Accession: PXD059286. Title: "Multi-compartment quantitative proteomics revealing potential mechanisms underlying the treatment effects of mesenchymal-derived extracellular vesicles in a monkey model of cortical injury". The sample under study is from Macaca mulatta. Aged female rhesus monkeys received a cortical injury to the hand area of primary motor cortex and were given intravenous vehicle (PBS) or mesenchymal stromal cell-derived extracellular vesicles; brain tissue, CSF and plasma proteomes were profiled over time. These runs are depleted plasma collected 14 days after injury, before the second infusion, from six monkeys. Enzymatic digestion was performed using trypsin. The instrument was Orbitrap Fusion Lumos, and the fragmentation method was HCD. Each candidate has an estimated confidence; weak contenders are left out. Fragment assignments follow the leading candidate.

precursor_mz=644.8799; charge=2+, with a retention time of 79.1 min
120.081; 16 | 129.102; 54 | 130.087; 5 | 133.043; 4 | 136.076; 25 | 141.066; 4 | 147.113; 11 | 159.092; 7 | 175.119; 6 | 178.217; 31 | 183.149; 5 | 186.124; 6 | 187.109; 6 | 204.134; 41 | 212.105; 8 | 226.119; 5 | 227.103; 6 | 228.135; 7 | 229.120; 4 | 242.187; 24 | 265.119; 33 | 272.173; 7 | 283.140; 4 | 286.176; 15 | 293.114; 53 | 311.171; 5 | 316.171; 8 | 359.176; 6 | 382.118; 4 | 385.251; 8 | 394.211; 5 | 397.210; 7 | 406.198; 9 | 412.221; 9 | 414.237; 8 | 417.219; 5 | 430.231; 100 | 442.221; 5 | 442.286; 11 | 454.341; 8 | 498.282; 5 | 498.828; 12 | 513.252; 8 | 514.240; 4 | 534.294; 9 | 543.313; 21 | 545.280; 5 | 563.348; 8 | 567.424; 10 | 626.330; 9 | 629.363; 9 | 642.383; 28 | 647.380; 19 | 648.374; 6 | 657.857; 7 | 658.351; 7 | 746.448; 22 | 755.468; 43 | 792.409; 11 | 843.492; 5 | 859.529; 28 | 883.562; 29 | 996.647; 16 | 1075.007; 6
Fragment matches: y4+ (430.231), y1-H2O+ (129.102), b2+ (293.114), y7+ (755.468), y2+ (204.134), a2+ (265.119), y8+ (883.562), b7+ (859.529), y6+ (642.383), imm. Y (136.076), int(LK) (242.187), b6+ (746.448), y5+ (543.313), b5+ (647.380), y9+ (996.647), y9++ (498.828), y8++ (442.286), y1+ (147.113), b3+ (406.198), b4+ (534.294), y4-H2O+ (412.221), b5-H2O+ (629.363), int(LKLV) (454.341), y10++ (563.348), int(IPEG) (397.210), y2-NH3+ (187.109), y2-H2O+ (186.124), int(PE) (227.103), y1-NH3+ (130.087)
Rank 1: YELKLVIPEGK, 0.99
PTMs: none
Mass error: +1.1 ppm
Bonds covered: 9 of 10
Neutral mass: 1287.745 Da
Residues the ladder does not order: P8-E9